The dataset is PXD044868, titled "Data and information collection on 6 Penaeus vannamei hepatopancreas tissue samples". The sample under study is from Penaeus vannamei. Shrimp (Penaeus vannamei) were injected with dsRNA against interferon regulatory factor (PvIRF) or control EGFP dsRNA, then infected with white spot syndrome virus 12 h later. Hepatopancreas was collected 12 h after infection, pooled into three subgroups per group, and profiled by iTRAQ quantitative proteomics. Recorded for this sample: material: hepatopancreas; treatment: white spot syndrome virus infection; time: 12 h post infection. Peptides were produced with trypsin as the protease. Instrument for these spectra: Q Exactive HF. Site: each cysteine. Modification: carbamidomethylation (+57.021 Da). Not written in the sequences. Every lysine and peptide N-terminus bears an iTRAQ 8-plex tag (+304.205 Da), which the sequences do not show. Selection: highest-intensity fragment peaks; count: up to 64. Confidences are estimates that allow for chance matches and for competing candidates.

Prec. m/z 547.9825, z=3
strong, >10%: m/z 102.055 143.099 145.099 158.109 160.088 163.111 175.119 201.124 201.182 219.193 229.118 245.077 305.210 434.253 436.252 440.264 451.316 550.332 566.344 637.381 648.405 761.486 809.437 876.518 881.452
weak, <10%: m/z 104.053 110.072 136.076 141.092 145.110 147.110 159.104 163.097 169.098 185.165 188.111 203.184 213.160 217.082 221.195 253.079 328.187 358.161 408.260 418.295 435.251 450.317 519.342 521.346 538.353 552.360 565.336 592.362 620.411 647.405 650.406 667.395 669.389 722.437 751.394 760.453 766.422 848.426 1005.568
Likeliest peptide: MLVLDEADK (0.99)
Modified residues: only the fixed ones
Elemental formula: C58[13C]14H124N16[15N]2O22S
Calculated monoisotopic mass: 1640.9269 Da
Error: -0.7 ppm
Intensity explained: 45%
Bond coverage: 7 of 8
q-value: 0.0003
Source protein: RNA helicase (C7M84_016538, A0A423SMP0)
Location: 200-208
Protein's organism: Penaeus vannamei
Observed mass: 1640.926 Da
Residues the ladder does not order: L2-V3
Fragment assignments: 451.32 y(1), 566.34 y(2), 637.38 y(3), 766.42 y(4), 881.45 y(5), 436.25 b(1), 648.41 b(3), 761.49 b(4), 876.52 b(5), 1005.57 b(6), 408.26 a(1), 521.35 a(2), 620.41 a(3), 328.19 int VLD, 358.16 int LDE, 102.06 Imm-E, 104.05 Imm-M, 305.21 cleaved tag